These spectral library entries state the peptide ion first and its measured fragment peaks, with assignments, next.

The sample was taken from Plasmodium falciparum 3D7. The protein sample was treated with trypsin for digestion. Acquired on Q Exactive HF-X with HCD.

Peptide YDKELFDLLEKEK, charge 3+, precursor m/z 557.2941
120.081 (100.0) "immonium F"
129.103 (38.9) "y1-18"
131.071 (37.9)
136.076 (62.8) "immonium Y"
147.113 (19.4) "y1"
191.103 (41.7)
201.124 (15.6)
221.129 (79.3)
235.107 (9.3)
249.124 (27.1)
249.160 (11.5)
258.146 (9.5) "y2-18"
310.177 (14.7)
332.161 (10.8)
333.670 (11.6)
371.199 (8.9)
378.134 (13.0)
390.214 (8.2)
404.251 (10.2) "y3"
425.729 (15.1)
431.234 (8.4)
460.241 (7.0)
477.202 (10.7)
510.295 (10.0)
533.295 (15.8) "y4"
560.238 (9.0)
565.285 (6.9)
578.251 (11.6)
646.379 (21.7) "y5"
649.314 (9.4) "b5"
657.362 (16.4)
661.323 (7.2)
678.323 (5.6)
708.401 (4.4)
728.397 (12.9)
759.461 (7.9) "y6"
779.416 (4.7)
790.348 (4.9)
808.360 (8.7)
813.459 (6.8)
826.361 (5.7)
874.489 (8.9) "y7"
875.475 (11.8)
887.481 (6.7)
907.417 (2.6)
911.418 (8.2) "b7"
990.479 (4.1)
1021.560 (3.9) "y8"
1024.505 (5.0) "b8"
1031.556 (2.5)
1135.637 (3.0)
Assignment confidence: very strong

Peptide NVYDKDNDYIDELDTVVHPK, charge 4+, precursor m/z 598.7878
169.097 (7.9)
173.129 (26.5)
175.090 (39.9)
175.118 (17.8)
185.165 (14.1)
186.124 (49.0) "a2"
201.124 (29.7)
203.085 (23.3)
214.119 (11.2) "b2"
229.118 (15.2)
244.166 (15.3) "y2"
245.077 (12.0)
318.112 (81.9)
353.171 (5.9)
358.163 (5.3)
381.165 (10.2)
381.225 (11.4) "y3"
403.202 (25.1)
431.196 (24.6)
439.777 (7.1)
480.296 (10.0) "y4"
497.291 (14.0)
503.332 (25.6)
530.263 (6.9)
562.811 (9.9)
666.394 (96.9)
680.411 (14.7) "y6"
751.291 (6.9)
765.463 (100.0)
795.436 (22.8) "y7"
829.373 (2.4)
878.549 (21.5)
879.357 (2.6)
894.490 (2.7)
908.519 (7.8) "y8"
914.349 (8.6)
993.576 (64.6)
995.557 (22.7)
996.544 (7.0)
1037.559 (3.8) "y9"
1127.458 (3.0) "b9"
1142.461 (6.6)
1143.481 (3.0)
1152.589 (7.0) "y10"
1271.512 (5.2)
1552.955 (2.8)
2059.955 (2.3)
Assignment confidence: very strong

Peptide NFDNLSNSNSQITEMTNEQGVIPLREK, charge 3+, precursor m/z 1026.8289
215.550 (13.8)
217.098 (16.9)
227.176 (18.3)
230.079 (14.3) "int(DN)"
234.124 (78.1) "a2"
262.119 (48.0) "b2"
300.336 (6.9)
315.168 (11.0) "int(NLS)"
343.163 (7.3) "int(DNL)"
359.138 (6.8) "b3-18"
360.122 (9.1) "b3-17"
377.147 (25.7) "b3"
432.257 (6.2) "y3"
434.227 (5.5)
446.168 (8.5)
447.235 (7.4)
474.163 (8.8) "b4-17"
491.191 (24.5) "b4"
514.300 (7.1)
542.222 (5.9)
559.251 (13.8)
576.279 (6.7) "a5"
587.250 (11.4) "b5-17"
604.275 (29.9) "b5"
642.395 (100.0) "y5"
674.280 (6.9) "b6-17"
755.482 (33.2) "y6"
779.430 (9.8)
813.365 (7.4)
869.402 (18.3)
872.939 (6.5) "y15^2"
873.448 (8.5) "y15^2 M+1"
911.575 (17.8) "y8"
912.566 (10.2)
920.426 (6.6)
994.022 (5.7)
999.444 (8.5)
1028.513 (17.0) "y18-17^2"
1039.634 (15.5) "y9"
1094.542 (10.7)
1137.580 (16.9) "y20^2"
1138.061 (16.7)
1194.600 (19.9) "y21^2"
1195.584 (12.0)
1238.118 (41.9) "y22^2"
1238.615 (70.3) "y22^2 M+1"
1282.690 (13.4)
1295.156 (14.1)
1344.154 (8.0)
1351.666 (7.5) "y24^2"
1383.772 (16.9) "y12"
1384.746 (12.8)
1400.656 (9.3)
1409.222 (17.4)
1409.694 (21.5)
1410.177 (16.7)
1514.813 (15.1) "y13"
1515.782 (12.7)
1643.816 (8.0)
1737.764 (9.5)
1744.889 (31.9) "y15"
1746.863 (8.7)
1857.925 (8.6)
1858.957 (7.1)
Assignment confidence: very strong